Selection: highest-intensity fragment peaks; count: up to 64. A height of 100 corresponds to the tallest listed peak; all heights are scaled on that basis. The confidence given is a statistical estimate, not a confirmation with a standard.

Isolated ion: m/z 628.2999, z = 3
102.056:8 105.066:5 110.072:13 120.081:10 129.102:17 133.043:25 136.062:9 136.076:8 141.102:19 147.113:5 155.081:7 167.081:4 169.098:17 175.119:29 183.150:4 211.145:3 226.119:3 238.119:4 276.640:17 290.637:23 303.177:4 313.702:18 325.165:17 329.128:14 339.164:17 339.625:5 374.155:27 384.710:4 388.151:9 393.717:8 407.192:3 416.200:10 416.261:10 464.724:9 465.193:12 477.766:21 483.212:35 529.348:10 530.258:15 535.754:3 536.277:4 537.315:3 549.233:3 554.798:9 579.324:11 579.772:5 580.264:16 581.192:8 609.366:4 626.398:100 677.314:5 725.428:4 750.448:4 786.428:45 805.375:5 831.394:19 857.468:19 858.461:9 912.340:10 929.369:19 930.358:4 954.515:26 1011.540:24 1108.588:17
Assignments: 133.043: a1, 141.102: internal PA-CO, 155.081: internal PG, 169.098: internal PA, 175.119: y1, 183.150: internal PL-CO, 211.145: internal PL, 226.119: internal GPA, 290.637: b5-H3PO4++, 303.177: y2, 313.702: y5++, 329.128: internal PAC(cam), 339.164: b6-H3PO4++, 339.625: b5++, 388.151: b6++, 393.717: y6++, 416.200: b8-H3PO4++, 416.261: y3, 464.724: b9-H3PO4++, 465.193: b8++, 477.766: y8++, 483.212: b4-H3PO4, 529.348: y4, 549.233: b10++, 554.798: y10++, 580.264: b5-H3PO4, 581.192: b4, 609.366: y5-NH3, 626.398: y5, 677.314: b6-H3PO4, 786.428: y6, 831.394: b8-H3PO4, 857.468: y7, 912.340: b8-NH3, 929.369: b8, 954.515: y8, 1011.540: y9, 1108.588: y10
Peptide candidates:
1. C(cam)PRS(ph)PPPGPAC(cam)PLLQR, confident, 99%
PTMs: carbamidomethylation on C1, phosphorylation on S4 and carbamidomethylation on C11; Calculated mass: 1881.8743 Da; Precursor error: +1.9 ppm; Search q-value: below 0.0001; From protein: Rho GTPase-activating protein 9 (ARHGAP9, Q9BRR9); Organism: Homo sapiens; Neutral mass: 1881.878 Da; Order not fixed by the main ion series: C1-S4

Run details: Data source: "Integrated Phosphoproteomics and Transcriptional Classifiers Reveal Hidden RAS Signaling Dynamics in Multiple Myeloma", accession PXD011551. Organism(s): Homo sapiens. Sample details: health: multiple myeloma; strain: AMO-1; extract: phosphopeptide enrichment (Fe3+-IMAC). Proteins were digested with trypsin. Fragmentation by HCD; spectra measured on Q Exactive Plus.